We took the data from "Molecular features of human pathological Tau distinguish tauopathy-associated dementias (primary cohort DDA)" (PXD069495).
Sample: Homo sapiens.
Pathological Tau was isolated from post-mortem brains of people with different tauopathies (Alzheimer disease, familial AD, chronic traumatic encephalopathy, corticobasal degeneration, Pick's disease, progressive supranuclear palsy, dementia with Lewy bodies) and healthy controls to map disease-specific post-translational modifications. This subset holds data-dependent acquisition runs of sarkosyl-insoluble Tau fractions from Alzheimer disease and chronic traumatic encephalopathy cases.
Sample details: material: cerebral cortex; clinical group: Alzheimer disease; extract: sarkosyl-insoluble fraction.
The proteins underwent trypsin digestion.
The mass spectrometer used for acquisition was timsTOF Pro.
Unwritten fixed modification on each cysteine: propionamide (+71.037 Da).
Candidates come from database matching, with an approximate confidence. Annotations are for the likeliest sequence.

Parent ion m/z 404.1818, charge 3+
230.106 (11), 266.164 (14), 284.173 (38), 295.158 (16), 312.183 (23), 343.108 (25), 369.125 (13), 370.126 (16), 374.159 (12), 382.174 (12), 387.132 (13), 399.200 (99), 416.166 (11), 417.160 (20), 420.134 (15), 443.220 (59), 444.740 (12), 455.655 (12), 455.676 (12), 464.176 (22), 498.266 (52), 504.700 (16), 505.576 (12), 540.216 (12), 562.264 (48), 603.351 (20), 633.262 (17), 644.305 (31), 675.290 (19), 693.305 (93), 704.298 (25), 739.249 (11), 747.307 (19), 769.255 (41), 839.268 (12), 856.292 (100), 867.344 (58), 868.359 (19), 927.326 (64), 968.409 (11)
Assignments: y2-18 266.16, y2 284.17, y3-17 382.17, y3 399.20, y8-18^2 540.22, y4 562.26, y5-18 675.29, y5 693.31, y6 867.34, y7 968.41
Peptide call: LETCMYDHK
Match probability: 0.99
Mods: only the fixed ones; Calculated monoisotopic mass: 1209.5158 Da; Mass error: +6.4 ppm; Bonds covered: 6 of 8; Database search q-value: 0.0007; Protein match: Cytoplasmic dynein 1 heavy chain 1 (DYNC1H1, Q14204); Protein positions: 864-872; Protein's organism: Homo sapiens; Observed mass: 1209.524 Da